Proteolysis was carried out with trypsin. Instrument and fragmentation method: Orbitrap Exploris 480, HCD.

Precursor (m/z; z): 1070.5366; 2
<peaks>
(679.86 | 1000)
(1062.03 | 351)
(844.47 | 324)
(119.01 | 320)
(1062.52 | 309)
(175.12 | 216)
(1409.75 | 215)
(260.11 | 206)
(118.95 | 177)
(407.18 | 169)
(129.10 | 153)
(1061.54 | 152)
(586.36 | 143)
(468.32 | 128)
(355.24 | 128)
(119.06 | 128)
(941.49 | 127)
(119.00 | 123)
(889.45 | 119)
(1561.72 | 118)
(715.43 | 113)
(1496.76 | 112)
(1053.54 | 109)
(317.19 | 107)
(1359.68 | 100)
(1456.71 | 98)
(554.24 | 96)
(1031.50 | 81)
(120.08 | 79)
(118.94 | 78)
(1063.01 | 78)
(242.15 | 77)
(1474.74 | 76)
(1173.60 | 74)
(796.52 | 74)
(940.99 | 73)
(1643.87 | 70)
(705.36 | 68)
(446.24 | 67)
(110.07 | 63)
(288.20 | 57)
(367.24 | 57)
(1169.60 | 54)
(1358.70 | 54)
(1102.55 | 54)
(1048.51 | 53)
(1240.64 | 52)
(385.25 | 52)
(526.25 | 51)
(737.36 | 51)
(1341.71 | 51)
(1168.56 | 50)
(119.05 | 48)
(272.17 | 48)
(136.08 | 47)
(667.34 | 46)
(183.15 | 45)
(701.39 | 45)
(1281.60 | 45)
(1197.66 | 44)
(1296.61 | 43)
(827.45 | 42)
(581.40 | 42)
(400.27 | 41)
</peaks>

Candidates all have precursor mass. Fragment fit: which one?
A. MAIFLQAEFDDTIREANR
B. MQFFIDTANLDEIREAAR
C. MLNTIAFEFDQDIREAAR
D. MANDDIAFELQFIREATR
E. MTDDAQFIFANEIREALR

Best fit: B

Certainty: secure, 99%
Peak annotations: 679.86 y12^2, 1062.03 prec-NH3^2, 844.47 y7, 175.12 y1, 260.11 b2, 407.18 b3, 1061.54 prec-H2O^2, 941.49 y8-H2O, 715.43 y6, 317.19 y3, 1456.71 y13-NH3, 554.24 b4, 120.08 immonium F, 940.99 y16^2, 446.24 y4, 1169.60 y10-NH3, 1358.70 y12, 1240.64 y11-NH3, 526.25 a4, 737.36 y13^2, 667.34 b5, 1296.61 b11, 827.45 y7-NH3